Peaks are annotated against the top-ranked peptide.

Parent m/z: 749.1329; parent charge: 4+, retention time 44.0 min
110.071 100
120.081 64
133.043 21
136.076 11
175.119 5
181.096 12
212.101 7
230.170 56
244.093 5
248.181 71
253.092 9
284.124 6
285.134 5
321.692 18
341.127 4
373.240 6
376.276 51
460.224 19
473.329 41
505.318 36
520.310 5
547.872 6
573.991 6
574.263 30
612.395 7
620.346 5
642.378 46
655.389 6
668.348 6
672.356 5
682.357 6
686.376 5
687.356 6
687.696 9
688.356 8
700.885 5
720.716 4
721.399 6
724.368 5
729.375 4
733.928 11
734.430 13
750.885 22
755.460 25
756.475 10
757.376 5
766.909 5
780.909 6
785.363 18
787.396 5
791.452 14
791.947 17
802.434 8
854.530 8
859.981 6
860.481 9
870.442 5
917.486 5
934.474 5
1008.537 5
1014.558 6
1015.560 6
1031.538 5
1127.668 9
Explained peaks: 376.276 -> y1 +K(+229.16); 505.318 -> y2 +E; 642.378 -> y3 +H; 321.692 -> y3++; 755.460 -> y4 +L; 854.530 -> y5 +V; 1014.558 -> y6 +C(+57.02); 791.947 -> y11++; 110.071 -> imm(H); 133.043 -> imm(C(cam)); 136.076 -> imm(Y); 230.170 -> tag ion; 1015.560 -> y6 iso1
Likeliest peptide: (+229.16)-M(+15.99)PC(+57.02)AEDYLSVVLN(+0.98)QLC(+57.02)VLHEK(+229.16)
Posterior probability: 0.50
Not ruled out: (+229.16)-M(+15.99)PC(+57.02)AEDYLSVVLNQ(+0.98)LC(+57.02)VLHEK(+229.16) (0.25); (+229.16)-M(+15.99)PC(+57.02)AEDYLSVVLNQLC(+57.02)VLHEK(+229.16) isolated at M+1 (0.05)
Measured neutral mass: 2992.502 Da

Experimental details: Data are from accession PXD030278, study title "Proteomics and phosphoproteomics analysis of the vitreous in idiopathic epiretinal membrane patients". The sample was prepared from Homo sapiens. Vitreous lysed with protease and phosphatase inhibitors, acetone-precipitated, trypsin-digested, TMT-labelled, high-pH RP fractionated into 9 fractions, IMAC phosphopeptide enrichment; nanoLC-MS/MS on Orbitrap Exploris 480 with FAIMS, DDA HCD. Experimental condition: material: vitreous humor. The enzyme used for digestion was trypsin. Instrument used: Orbitrap Exploris 480. Fragmentation used: HCD.